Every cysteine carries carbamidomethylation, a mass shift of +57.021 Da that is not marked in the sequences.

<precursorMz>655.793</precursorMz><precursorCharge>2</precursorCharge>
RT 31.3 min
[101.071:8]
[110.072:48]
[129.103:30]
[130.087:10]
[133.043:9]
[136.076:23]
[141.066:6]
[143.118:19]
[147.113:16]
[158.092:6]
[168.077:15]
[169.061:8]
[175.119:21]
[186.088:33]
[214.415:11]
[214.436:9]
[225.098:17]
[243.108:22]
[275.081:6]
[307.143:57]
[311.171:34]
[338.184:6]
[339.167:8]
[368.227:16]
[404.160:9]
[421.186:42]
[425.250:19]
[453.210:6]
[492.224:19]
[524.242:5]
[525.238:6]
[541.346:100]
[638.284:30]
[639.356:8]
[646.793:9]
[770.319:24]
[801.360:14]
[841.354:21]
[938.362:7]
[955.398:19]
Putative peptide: QGGLNADYANCK - 99%
Mods: only the fixed ones
Monoisotopic mass: 1309.5721 Da
Backbone bonds with an ion: 9 of 11
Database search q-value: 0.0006
Species: Dreissena polymorpha
Residues the ladder does not order: Q1-G2, D7-Y8
Interpreted peaks:
[101.071:8] <a1>
[110.072:48] <?>
[129.103:30] <y1-H2O>
[130.087:10] <y1-NH3>
[133.043:9] <immonium C(cam)>
[136.076:23] <immonium Y>
[141.066:6] <?>
[143.118:19] <?>
[147.113:16] <y1>
[158.092:6] <a2>
[168.077:15] <b2-H2O>
[169.061:8] <b2-NH3>
[175.119:21] <?>
[186.088:33] <b2>
[214.415:11] <?>
[214.436:9] <?>
[225.098:17] <b3-H2O>
[243.108:22] <b3>
[275.081:6] <internal NC>
[307.143:57] <y2>
[311.171:34] <?>
[338.184:6] <b4-H2O>
[339.167:8] <b4-NH3>
[368.227:16] <?>
[404.160:9] <y3-NH3>
[421.186:42] <y3>
[425.250:19] <?>
[453.210:6] <b5-NH3>
[492.224:19] <y4>
[524.242:5] <b6-NH3>
[525.238:6] <?>
[541.346:100] <?>
[638.284:30] <b7-H2O>
[639.356:8] <?>
[646.793:9] <p-H2O++>
[770.319:24] <y6>
[801.360:14] <b8-H2O>
[841.354:21] <y7>
[938.362:7] <y8-NH3>
[955.398:19] <y8>

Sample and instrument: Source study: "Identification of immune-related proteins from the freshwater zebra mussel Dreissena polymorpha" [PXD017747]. organism=Dreissena polymorpha. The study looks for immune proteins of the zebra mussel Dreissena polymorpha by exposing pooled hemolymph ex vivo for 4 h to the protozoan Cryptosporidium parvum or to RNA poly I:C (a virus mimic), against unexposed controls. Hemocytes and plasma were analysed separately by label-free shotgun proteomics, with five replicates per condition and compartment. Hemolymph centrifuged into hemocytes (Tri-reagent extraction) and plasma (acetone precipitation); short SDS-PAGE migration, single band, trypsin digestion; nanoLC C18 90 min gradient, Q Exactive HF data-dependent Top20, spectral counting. Proteolytic enzyme: trypsin. Acquisition was done on Q Exactive HF.